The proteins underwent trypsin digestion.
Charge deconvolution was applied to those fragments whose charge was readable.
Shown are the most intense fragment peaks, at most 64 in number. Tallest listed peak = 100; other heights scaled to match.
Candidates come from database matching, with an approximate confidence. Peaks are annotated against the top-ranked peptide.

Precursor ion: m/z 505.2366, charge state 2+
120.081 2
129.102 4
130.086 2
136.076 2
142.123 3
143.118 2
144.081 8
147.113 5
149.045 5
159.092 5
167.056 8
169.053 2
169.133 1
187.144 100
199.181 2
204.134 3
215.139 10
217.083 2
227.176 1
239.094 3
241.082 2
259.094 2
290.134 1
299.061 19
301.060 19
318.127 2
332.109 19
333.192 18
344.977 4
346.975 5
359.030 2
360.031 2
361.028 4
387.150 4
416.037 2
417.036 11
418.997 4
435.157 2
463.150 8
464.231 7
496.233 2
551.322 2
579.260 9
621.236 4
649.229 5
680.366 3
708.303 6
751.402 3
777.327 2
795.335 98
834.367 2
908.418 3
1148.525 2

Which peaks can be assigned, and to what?
y(1) +K = 147.113 | y(2) +W = 333.192 | y(3) +M = 464.231 | y(4) +D = 579.260 | y(4)²⁺ = 290.134 | y(5) +E = 708.303 | y(6) +S = 795.335 | y(7) +I = 908.418 | b(2) +TI = 215.139 | y(1)-H2O = 129.102 | y(1)-NH3 = 130.086 | y(6)-H2O = 777.327 | a(2) = 187.144 | precursor-H2O²⁺ = 496.233 | int(SE) = 217.083 | int(MW) = 318.127 | int(SED) = 332.109 | int(SEDM) = 463.150 | imm(W) = 159.092

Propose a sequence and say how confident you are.
TISEDMWK
Certainty: secure